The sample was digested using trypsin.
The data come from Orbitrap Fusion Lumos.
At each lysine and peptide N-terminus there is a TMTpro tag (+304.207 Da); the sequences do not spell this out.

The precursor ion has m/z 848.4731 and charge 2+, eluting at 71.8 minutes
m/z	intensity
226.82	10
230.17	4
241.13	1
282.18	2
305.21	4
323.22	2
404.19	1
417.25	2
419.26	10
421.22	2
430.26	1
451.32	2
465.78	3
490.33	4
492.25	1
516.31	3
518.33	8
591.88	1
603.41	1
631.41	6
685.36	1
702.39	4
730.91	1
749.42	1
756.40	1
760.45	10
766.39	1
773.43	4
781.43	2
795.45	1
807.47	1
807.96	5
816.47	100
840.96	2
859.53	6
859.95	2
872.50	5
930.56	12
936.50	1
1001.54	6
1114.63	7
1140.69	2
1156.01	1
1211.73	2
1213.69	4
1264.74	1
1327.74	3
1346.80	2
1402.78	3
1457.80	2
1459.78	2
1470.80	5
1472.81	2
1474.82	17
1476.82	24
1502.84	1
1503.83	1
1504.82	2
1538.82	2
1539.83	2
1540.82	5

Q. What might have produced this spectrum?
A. NVIEVAPLAYM[+15.9949]R
How sure: 0.99
Runners-up: none found

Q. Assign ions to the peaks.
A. 816.47 prec-CH4SO 2+ | 930.56 b6 | 760.45 b4 | 419.26 b1 | 518.33 b2 | 1114.63 y10-CH4SO | 859.53 b5 | 631.41 b3 | 1001.54 y9-CH4SO | 872.50 y8-CH4SO | 490.33 a2 | 773.43 y7-CH4SO | 305.21 tag ion | 702.39 y6-CH4SO | 1213.69 y11-CH4SO | 1140.69 b8 | 1211.73 b9 | 282.18 APL internal | 1504.82 b11-NH3 | 421.22 y3-CH4SO | 936.50 y8 | 1503.83 b11-H2O | 766.39 y6 | 603.41 a3

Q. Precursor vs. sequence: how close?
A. The calculated value is m/z 848.4748, and the resulting error is -2.0 ppm.

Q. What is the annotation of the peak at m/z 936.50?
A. The peak at m/z 936.50 belongs to y8, i.e. the last 8 residues (VAPLAYMR), charge 1+.

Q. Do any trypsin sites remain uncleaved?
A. No.